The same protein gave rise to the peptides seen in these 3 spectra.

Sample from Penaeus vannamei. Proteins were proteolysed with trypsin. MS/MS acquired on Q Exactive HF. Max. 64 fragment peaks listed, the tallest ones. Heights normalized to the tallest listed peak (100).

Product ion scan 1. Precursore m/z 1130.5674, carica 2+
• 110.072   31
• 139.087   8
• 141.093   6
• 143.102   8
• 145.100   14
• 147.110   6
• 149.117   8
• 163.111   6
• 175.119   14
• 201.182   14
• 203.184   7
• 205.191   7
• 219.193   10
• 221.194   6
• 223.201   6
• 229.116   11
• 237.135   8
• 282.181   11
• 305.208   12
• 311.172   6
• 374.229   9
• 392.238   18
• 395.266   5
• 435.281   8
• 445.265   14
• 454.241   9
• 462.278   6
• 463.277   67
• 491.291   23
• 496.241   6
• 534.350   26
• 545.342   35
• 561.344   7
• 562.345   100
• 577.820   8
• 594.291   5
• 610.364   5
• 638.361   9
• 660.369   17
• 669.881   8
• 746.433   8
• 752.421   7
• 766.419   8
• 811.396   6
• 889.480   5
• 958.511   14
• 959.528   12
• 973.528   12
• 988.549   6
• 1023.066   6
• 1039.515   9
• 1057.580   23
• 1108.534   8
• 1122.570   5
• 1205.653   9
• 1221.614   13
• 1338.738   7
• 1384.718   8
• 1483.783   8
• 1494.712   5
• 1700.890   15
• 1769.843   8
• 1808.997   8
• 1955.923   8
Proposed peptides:
1) [iTRAQ8plex]-WFQTGDIGEFDDTGVLR (confidence 99%)
Identified fragments:
ion	m/z
y1	175.119
b1	491.291
y5	545.342
a2	610.364
b2	638.361
y6	660.369
b3	766.419
b6	1039.515
y10	1108.534
y11	1221.614
y14	1494.712
y16	1769.843

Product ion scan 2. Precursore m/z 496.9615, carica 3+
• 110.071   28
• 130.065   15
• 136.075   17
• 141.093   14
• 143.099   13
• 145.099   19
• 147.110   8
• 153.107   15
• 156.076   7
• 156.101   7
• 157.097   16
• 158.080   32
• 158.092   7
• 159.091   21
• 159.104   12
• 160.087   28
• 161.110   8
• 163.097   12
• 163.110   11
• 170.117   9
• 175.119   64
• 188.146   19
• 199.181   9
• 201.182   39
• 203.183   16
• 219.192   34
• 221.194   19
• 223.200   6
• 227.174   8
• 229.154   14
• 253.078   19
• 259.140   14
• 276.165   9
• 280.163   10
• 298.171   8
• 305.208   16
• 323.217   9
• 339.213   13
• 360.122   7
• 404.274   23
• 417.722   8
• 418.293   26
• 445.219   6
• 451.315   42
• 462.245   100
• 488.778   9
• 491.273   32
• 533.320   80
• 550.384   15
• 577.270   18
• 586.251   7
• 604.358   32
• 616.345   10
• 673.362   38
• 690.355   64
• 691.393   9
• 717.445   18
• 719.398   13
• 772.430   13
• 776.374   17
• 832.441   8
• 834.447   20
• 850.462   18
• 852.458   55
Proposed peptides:
1) [iTRAQ8plex]-GEILVGGPTVSR (confidence 99%)
Identified fragments:
ion	m/z
y1-NH3	158.092
y1	175.119
y5++	280.163
b2	491.273
b3	604.358
y6	616.345
y7	673.362
b4	717.445
y8	772.430

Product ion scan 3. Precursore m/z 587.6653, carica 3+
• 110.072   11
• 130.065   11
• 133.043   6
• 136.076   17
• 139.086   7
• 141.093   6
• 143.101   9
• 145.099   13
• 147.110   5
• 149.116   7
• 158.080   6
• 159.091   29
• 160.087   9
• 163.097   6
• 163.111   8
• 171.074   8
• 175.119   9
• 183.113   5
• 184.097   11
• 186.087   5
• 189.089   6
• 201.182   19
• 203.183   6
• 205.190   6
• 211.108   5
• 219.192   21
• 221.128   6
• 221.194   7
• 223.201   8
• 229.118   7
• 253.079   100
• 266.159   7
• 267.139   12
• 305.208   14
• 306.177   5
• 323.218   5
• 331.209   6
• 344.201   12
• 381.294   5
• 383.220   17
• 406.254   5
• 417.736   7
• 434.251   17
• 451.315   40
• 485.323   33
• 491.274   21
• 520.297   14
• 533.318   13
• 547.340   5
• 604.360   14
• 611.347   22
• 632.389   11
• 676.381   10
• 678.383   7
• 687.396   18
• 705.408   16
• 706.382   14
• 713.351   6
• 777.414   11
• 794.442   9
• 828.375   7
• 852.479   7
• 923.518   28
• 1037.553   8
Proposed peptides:
1) [iTRAQ8plex]-GEITFANLC[Carbamidomethyl]K[iTRAQ8plex] (confidence 99%)
Identified fragments:
ion	m/z
immonium C(cam)	133.043
y2++	306.177
y1	451.315
b2	491.274
b3	604.360
y2	611.347
b4-H2O	687.396
b4	705.408
b5	852.479
b6	923.518
b7	1037.553

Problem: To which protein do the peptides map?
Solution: long-chain-fatty-acid--CoA ligase (C7M84_008996, A0A3R7PP12).

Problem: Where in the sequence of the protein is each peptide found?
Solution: GEILVGGPTVSR (348-359), WFQTGDIGEFDDTGVLR (380-396), GEITFANLCK (468-477).

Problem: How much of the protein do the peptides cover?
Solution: Coverage: 39 of 551 residues, 7%.